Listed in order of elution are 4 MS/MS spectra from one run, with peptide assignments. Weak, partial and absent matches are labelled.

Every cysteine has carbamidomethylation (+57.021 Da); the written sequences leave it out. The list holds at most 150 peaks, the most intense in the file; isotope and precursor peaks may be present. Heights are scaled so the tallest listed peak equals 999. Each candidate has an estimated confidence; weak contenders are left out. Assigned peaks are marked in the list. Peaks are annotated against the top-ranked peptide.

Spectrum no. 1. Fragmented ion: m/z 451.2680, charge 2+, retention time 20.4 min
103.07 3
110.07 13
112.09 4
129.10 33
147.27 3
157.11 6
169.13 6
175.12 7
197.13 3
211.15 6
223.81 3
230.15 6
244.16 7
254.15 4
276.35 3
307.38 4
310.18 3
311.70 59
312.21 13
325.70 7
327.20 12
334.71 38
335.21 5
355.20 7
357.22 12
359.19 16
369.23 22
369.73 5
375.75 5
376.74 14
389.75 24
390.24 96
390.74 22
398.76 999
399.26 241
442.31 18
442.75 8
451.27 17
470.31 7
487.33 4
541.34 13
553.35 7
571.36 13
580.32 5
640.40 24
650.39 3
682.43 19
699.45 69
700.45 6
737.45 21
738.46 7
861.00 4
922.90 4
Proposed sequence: not identified
Precursor neutral mass: 900.521 Da

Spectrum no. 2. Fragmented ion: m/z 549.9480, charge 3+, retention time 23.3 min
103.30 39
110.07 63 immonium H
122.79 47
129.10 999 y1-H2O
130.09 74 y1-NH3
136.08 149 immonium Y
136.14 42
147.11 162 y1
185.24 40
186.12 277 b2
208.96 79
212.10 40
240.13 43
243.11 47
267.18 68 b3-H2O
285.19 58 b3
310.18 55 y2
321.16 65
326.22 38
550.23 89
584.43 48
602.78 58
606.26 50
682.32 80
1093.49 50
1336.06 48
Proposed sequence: GKVAAQCSHAAVSAYK, good
Mass error: +1.4 ppm | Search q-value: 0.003 | Precursor neutral mass: 1646.822 Da

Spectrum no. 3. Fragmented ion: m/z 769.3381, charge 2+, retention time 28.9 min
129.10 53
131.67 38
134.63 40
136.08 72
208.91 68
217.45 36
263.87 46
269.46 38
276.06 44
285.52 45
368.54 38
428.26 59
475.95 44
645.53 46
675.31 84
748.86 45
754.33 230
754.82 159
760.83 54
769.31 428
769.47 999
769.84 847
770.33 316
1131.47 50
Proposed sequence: unidentified
Precursor neutral mass: 1536.662 Da

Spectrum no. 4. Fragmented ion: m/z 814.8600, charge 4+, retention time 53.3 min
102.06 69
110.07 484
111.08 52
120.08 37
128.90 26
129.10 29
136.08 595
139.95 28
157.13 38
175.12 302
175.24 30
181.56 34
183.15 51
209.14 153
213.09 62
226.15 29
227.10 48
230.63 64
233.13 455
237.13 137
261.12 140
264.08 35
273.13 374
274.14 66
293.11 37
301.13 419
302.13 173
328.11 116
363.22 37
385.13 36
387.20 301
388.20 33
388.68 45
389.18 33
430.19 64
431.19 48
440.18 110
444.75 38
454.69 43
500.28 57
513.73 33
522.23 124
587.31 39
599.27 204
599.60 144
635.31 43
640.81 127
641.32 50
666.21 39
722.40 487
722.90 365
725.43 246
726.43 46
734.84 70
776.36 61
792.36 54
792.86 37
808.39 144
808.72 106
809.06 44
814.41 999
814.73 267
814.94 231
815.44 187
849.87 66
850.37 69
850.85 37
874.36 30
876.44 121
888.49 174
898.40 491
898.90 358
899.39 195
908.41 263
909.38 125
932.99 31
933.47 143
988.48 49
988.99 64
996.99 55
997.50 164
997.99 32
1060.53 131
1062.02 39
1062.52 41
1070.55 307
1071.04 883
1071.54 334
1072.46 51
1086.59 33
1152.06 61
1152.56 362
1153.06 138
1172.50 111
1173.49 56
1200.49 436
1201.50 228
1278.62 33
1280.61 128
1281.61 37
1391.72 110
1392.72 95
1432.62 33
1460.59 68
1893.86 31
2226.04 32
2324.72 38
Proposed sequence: not identified
Precursor neutral mass: 3255.411 Da

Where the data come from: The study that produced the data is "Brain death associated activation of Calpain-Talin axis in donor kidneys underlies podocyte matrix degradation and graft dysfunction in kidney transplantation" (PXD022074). Material from Homo sapiens was analysed. The sample: run type: fraction series; material: kidney cortex biopsy, pooled; fraction: gel slice 21. Enzyme used for proteolysis: trypsin. Spectra from Q Exactive HF.